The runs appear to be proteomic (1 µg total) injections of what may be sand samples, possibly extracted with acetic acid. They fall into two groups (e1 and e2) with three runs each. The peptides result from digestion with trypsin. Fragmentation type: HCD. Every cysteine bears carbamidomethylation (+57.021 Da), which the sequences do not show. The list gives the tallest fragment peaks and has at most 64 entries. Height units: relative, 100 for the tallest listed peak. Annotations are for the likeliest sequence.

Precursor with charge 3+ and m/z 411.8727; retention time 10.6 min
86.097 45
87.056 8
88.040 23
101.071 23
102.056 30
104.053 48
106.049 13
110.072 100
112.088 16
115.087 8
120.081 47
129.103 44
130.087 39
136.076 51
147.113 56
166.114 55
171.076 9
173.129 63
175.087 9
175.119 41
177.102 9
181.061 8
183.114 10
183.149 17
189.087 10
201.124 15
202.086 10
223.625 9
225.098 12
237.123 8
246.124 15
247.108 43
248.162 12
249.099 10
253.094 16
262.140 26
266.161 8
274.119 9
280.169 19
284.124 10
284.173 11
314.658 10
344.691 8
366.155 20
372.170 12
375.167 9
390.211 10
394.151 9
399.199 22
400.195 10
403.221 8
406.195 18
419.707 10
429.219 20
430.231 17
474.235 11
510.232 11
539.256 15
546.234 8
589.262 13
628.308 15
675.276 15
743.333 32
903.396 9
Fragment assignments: 175.119 [y1 +R]; 166.114 [y2++ +R]; 223.625 [y3++ +D]; 280.169 [y4++ +L]; 344.691 [y5++ +E]; 546.234 [b4]; 675.276 [b5 +E]; 903.396 [b7 +LD]; 429.219 [y3-NH3]; 406.195 [precursor-NH3+++]; 86.097 [L/I immonium]; 88.040 [D immonium]; 102.056 [E immonium]; 104.053 [M immonium]; 112.088 [R-NH3 immonium]
Matches: {"MREEELDRR": "98%"}
Calculated monoisotopic mass: 1232.5932 Da
Error: +2.5 ppm
Explained intensity: 27%
Bond coverage: 5 of 8
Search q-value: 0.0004
Observed mass: 1232.596 Da
Residues the ladder does not order: M1-E4